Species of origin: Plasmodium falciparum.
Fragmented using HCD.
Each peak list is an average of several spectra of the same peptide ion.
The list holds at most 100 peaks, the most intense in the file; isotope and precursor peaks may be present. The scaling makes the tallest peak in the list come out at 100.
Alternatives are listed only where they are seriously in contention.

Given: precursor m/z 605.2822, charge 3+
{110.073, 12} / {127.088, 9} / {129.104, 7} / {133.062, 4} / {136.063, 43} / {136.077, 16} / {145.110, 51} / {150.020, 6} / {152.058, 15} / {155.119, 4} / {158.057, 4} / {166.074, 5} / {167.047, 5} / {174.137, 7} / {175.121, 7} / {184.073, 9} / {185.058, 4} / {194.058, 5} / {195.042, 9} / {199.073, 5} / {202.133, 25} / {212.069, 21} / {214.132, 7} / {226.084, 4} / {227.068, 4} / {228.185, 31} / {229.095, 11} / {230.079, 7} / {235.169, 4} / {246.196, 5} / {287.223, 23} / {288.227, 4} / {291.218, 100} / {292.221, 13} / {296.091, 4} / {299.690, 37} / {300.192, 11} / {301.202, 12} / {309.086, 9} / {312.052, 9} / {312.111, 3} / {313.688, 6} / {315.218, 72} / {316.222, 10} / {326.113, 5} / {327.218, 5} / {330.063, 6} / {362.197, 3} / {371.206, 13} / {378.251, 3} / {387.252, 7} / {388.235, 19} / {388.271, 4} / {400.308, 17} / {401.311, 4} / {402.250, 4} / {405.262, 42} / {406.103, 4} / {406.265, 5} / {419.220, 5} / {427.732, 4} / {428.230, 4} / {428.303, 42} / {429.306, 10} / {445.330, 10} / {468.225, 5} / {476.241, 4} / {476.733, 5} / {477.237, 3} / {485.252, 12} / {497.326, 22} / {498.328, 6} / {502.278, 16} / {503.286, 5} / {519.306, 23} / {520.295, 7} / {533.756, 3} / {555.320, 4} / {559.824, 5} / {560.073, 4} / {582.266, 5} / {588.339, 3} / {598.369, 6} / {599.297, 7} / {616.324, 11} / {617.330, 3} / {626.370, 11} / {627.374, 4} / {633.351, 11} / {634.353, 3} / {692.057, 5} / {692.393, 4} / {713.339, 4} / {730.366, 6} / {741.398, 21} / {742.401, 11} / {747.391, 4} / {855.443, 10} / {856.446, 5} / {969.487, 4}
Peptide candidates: {"(itraq4)-GLIS(ph)EDNNNNNNK(itraq4)": "firm"}
Formula: C64[13C]6H117N22[15N]2O30P; Calculated mass: 1812.8247 Da; Explained intensity: 57%; Backbone bonds with an ion: 8 of 12
Peak assignments: y1 (291.218), y2 (405.262), y3 (519.306), y4 (633.351), y5 (747.391), b1 (202.133), b2 (315.218), b3 (428.303), y2-18 (387.252), y2-17 (388.235), y3-17 (502.278), y4-17 (616.324), y5-17 (730.366), b4-98 (497.326), b5-98 (626.370), b6-98 (741.398), b7-98 (855.443), b8-98 (969.487), a1 (174.137), a2 (287.223), a3 (400.308), internal NN (229.095), internal DN (230.079), tag ion (145.110), a2 isotope (288.227), y1 isotope (292.221), b2 isotope (316.222), a3 isotope (401.311), y2 isotope (406.265), b3 isotope (429.306), b4-98 isotope (498.328), y3-17 isotope (503.286), y4-17 isotope (617.330), b5-98 isotope (627.374), y4 isotope (634.353), b6-98 isotope (742.401), b7-98 isotope (856.446)